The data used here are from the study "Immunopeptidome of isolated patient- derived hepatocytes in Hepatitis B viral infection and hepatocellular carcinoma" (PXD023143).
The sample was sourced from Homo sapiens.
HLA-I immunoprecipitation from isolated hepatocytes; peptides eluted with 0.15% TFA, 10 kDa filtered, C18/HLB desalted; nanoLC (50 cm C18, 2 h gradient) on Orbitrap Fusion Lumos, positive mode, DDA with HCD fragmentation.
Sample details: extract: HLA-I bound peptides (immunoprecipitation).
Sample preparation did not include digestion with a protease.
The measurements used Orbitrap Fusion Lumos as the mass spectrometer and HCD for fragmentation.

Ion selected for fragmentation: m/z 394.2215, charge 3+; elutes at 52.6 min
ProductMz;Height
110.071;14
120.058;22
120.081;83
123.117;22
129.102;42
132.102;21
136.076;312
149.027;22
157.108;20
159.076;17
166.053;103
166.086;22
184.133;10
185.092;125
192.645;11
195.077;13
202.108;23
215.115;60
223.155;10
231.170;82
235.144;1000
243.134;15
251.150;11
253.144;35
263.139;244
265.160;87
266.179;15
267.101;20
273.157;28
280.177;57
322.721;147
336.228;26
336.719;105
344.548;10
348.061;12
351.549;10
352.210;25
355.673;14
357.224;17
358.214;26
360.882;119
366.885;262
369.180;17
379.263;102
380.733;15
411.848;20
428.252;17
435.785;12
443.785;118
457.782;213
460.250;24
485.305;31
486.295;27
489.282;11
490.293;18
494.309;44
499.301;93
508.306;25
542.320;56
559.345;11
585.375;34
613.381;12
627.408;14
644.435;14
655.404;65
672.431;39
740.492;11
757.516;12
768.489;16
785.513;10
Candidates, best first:
  RRVFIIETM(ox) | 99%
Modifications: oxidation on M9 | Chemical formula: C52H89N15O14S | Theoretical neutral mass: 1179.6434 Da | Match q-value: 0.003 | Neutral mass: 1179.643 Da
Peak annotations: 120.081 [F immonium], 157.108 [b2++], 166.053 [y1], 267.101 [y2], 280.177 [b4++], 336.719 [b5++], 457.782 [b7++], 499.301 [b8-H2O++], 508.306 [b8++], 542.320 [b4-NH3], 559.345 [b4], 644.435 [a5], 655.404 [b5-NH3], 672.431 [b5], 757.516 [a6], 768.489 [b6-NH3], 785.513 [b6]